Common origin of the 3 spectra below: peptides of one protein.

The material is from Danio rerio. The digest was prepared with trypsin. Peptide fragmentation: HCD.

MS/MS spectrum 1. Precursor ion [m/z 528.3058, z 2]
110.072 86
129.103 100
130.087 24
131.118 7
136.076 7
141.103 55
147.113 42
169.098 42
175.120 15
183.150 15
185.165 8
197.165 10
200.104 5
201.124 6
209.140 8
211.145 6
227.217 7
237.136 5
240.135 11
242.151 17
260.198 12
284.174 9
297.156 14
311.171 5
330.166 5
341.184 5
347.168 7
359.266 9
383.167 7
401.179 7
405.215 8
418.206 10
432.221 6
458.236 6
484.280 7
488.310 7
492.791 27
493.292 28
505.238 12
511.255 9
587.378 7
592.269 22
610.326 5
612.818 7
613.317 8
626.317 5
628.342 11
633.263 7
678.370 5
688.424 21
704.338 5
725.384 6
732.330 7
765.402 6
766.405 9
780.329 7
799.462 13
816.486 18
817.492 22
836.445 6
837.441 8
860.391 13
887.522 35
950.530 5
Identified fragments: y1-18 (129.103), y1-17 (130.087), a2 (141.103), y1 (147.113), b2 (169.098), b3 (240.135), y2 (260.198), int PAQ (297.156), int TVE (330.166), y3 (359.266), y9-17^2 (484.280), y4 (488.310), y9^2 (492.791), y9^2 iso1 (493.292), y5 (587.378), int PAQTVE (626.317), y6 (688.424), y7-17 (799.462), y7 (816.486), y8 (887.522)
Call: APAQTVEVLK (0.90)

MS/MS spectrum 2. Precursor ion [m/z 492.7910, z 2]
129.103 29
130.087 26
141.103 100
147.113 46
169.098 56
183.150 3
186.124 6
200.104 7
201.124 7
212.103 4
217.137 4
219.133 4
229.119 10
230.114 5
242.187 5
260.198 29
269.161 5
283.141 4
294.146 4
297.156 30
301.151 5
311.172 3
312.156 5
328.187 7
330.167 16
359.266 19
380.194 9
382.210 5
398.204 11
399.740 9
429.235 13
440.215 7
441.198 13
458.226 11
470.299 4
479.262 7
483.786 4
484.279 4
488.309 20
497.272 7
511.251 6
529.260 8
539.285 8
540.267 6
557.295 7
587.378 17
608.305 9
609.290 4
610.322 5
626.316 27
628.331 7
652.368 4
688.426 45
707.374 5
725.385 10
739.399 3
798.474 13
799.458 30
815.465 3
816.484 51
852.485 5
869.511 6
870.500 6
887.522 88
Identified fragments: y1-18 (129.103), y1-17 (130.087), a2 (141.103), y1 (147.113), b2 (169.098), int AQ (200.104), int TV (201.124), int QT-18 (212.103), int VE (229.119), int QT (230.114), y2-18 (242.187), y2 (260.198), a3 (269.161), int AQT-18 (283.141), b3 (297.156), int AQT (301.151), int TVE-18 (312.156), int VEV (328.187), int TVE (330.167), y3 (359.266), b4-18 (380.194), b4 (398.204), y7-18^2 (399.740), int TVEV (429.235), int QTVE (458.226), y4-18 (470.299), b5-18 (479.262), p-18^2 (483.786), p-17^2 (484.279), y4 (488.309), b5 (497.272), y5 (587.378), b6-18 (608.305), b6-17 (609.290), b6 (626.316), y6 (688.426), b7-18 (707.374), b7 (725.385), y7-18 (798.474), y7-17 (799.458), y7 (816.484), y8-18 (869.511), y8-17 (870.500), y8 (887.522)
Call: PAQTVEVLK (0.99)

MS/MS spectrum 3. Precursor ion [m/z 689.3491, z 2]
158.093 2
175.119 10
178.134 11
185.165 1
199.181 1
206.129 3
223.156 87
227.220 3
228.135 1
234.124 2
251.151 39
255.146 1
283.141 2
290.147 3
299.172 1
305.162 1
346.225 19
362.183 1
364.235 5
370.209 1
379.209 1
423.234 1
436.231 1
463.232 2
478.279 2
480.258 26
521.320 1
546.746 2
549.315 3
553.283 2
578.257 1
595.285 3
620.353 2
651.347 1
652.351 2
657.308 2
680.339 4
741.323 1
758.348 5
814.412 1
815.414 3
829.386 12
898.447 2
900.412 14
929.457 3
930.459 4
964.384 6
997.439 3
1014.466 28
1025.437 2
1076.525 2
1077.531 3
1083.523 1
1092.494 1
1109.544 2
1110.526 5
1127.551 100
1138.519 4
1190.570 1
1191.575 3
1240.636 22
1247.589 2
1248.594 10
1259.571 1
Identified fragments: y1-17 (158.093), y1 (175.119), a2 (223.156), int LN (228.135), b2 (251.151), int LNA (299.172), y2-17 (305.162), b3-18 (346.225), y3-17 (362.183), b3 (364.235), int LNAA (370.209), y3 (379.209), y4-17 (463.232), b4 (478.279), y4 (480.258), a5 (521.320), b5 (549.315), y5-17 (578.257), y5 (595.285), b6 (620.353), p-18^2 (680.339), y6-17 (741.323), y6 (758.348), y7 (829.386), b8 (898.447), y9-17 (997.439), y9 (1014.466), y10-18 (1109.544), y10-17 (1110.526), y10 (1127.551), y11 (1240.636)
Call: HILNAAYN[Deamidated]TGFR (0.99)

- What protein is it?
  Vitellogenin 5 precursor (vtg5, A0A8M1N6R0).

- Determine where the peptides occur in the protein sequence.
  APAQTVEVLK (306-315), PAQTVEVLK (307-315), HILNAAYNTGFR (1277-1288).

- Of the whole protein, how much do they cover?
  In residues: 22 of 1358, or 2%.